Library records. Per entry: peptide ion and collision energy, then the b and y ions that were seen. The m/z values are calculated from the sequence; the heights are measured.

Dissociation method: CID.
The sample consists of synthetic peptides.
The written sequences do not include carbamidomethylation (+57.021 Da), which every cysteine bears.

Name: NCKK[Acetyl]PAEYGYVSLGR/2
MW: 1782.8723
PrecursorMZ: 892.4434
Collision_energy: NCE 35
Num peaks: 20
275.081 2 b2
403.176 3 b3
432.257 3 y4
457.740 1 y8^2
531.325 2 y5
573.281 22 b4
691.359 3 y12^2
694.388 2 y6
751.410 5 y7
755.407 10 y13^2
835.422 22 y14^2
870.414 5 b7
914.473 8 y8
1033.477 1 b8
1043.516 3 y9
1114.553 2 y10
1211.605 100 y11
1352.630 2 b11
1381.711 17 y12
1509.806 2 y13

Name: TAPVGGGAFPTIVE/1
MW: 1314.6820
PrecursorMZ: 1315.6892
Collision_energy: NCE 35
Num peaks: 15
540.278 2 b7
558.313 25 y5
611.315 3 b8
705.382 18 y6
758.383 39 b9
776.419 2 y7
833.440 2 y8
855.436 5 b10
890.462 3 y9
947.483 14 y10
956.484 7 b11
1069.568 71 b12
1143.604 100 y12
1168.636 66 b13
1214.642 1 y13

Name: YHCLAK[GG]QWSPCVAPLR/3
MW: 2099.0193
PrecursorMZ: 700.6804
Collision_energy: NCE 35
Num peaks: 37
228.650 2 y4^2
288.203 1 y2
301.130 23 b2
358.200 4 y6^2
385.256 16 y3
406.726 59 y7^2
444.213 5 b6^2
450.242 10 y8^2
456.293 20 y4
461.160 9 b3
508.243 9 b7^2
543.282 2 y9^2
555.361 16 y5
574.244 11 b4
601.282 23 b8^2
607.311 7 y10^2
644.798 64 b9^2
645.281 62 b5
693.325 3 b10^2
715.392 15 y6
728.380 10 y11^2
763.898 16 y12^2
773.340 4 b11^2
812.445 100 y7
820.440 14 y13^2
822.874 7 b12^2
858.393 17 b13^2
887.419 10 b6
899.477 34 y8
900.456 69 y14^2
906.919 1 b14^2
963.461 7 b15^2
1015.478 6 b7
1085.556 12 y9
1201.557 5 b8
1213.615 3 y10
1288.589 13 b9

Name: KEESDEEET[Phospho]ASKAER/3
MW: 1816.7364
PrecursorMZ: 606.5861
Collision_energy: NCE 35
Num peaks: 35
175.119 11 y1
252.150 5 y4^2
258.145 9 b2
295.666 13 y5^2
304.162 4 y2
331.185 36 y6^2
359.648 2 b6^2
375.199 44 y3
387.187 6 b3
421.692 5 y7^2
424.169 1 b7^2
474.219 4 b4
486.213 12 y8^2
503.294 40 y4
550.735 16 y9^2
579.198 36 b9^2
589.246 100 b5
590.326 82 y5
614.716 3 b10^2
615.256 6 y10^2
661.363 17 y6
672.769 21 y11^2
716.285 23 y12^2
718.289 13 b6
757.798 4 b13^2
780.807 42 y13^2
822.320 36 b14^2
842.377 3 y7
845.328 58 y14^2
847.332 19 b7
971.419 2 y8
976.374 11 b8
1100.462 3 y9
1228.425 3 b10
1315.457 4 b11

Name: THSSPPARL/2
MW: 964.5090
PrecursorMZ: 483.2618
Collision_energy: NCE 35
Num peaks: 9
239.114 65 b2
326.146 22 b3
413.178 24 b4
417.714 11 b8^2
432.738 11 y8^2
456.293 22 y4
553.346 51 y5
640.378 51 y6
727.410 100 y7

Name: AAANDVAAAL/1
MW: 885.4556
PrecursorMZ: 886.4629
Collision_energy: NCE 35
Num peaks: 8
443.188 2 b5
542.257 12 b6
613.294 14 b7
673.352 2 y7
684.331 44 b8
744.389 3 y8
755.368 100 b9
815.426 2 y9

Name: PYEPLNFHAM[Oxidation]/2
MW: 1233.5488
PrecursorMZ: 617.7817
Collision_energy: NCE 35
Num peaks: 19
237.090 2 y2
261.123 27 b2
374.149 6 y3
390.166 42 b3
423.202 4 y7^2
487.219 2 b4
499.740 4 b8^2
521.218 9 y4
535.259 7 b9^2
600.303 6 b5
635.261 6 y5
714.346 3 b6
748.345 2 y6
845.397 100 y7
861.414 2 b7
974.440 24 y8
998.473 3 b8
1069.510 3 b9
1137.503 4 y9

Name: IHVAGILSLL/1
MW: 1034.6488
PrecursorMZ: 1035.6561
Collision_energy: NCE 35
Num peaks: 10
350.219 2 b3
421.256 3 b4
478.277 5 b5
591.361 29 b6
686.445 5 y7
704.445 37 b7
785.513 3 y8
791.477 36 b8
904.561 100 b9
922.572 3 y9

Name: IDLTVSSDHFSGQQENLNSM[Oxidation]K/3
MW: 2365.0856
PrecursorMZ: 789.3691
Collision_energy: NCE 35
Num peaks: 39
229.118 2 b2
342.202 3 b3
381.180 4 y3
426.200 2 y7^2
443.250 5 b4
490.229 3 y8^2
495.223 8 y4
542.318 8 b5
554.259 2 y9^2
582.769 5 y10^2
601.788 2 b11^2
608.307 3 y5
629.350 2 b6
694.328 5 b13^2
699.820 1 y12^2
722.350 11 y6
758.357 11 b14^2
768.349 4 y13^2
822.879 9 b15^2
825.862 7 y14^2
851.393 11 y7
869.378 20 y15^2
879.900 3 b16^2
912.894 100 y16^2
936.442 11 b17^2
962.429 49 y17^2
968.468 1 b9
979.451 7 y8
993.464 7 b18^2
1012.953 48 y18^2
1036.980 2 b19^2
1069.495 47 y19^2
1110.497 5 b20^2
1115.537 2 b10
1127.008 14 y20^2
1164.531 10 y10
1202.569 5 b11
1259.590 2 b12
1387.649 4 b13

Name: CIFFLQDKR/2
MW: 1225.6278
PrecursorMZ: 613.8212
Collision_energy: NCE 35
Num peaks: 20
175.119 6 y1
273.653 1 y4^2
274.122 24 b2
303.214 95 y2
330.195 4 y5^2
403.730 6 y6^2
418.241 10 y3
421.190 31 b3
477.264 50 y7^2
526.765 4 b8^2
533.806 10 y8^2
546.299 41 y4
568.259 27 b4
659.383 42 y5
681.343 16 b5
806.452 65 y6
809.401 7 b6
924.428 53 b7
953.520 100 y7
1052.523 3 b8

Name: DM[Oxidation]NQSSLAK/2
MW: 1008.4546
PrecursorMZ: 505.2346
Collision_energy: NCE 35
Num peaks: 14
147.113 5 y1
218.150 15 y2
263.070 56 b2
331.234 10 y3
374.203 8 y7^2
377.113 18 b3
418.266 15 y4
447.721 13 y8^2
592.203 10 b5
633.357 13 y6
679.235 3 b6
747.400 100 y7
792.319 8 b7
863.356 10 b8

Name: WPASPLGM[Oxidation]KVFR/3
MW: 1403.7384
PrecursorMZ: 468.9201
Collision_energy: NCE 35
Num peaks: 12
284.139 3 b2
322.187 2 y2
355.176 2 b3
377.207 4 y6^2
421.256 3 y3
433.749 1 y7^2
442.208 29 b4
482.276 24 y8^2
525.792 66 y9^2
549.351 1 y4
561.310 31 y10^2
609.837 100 y11^2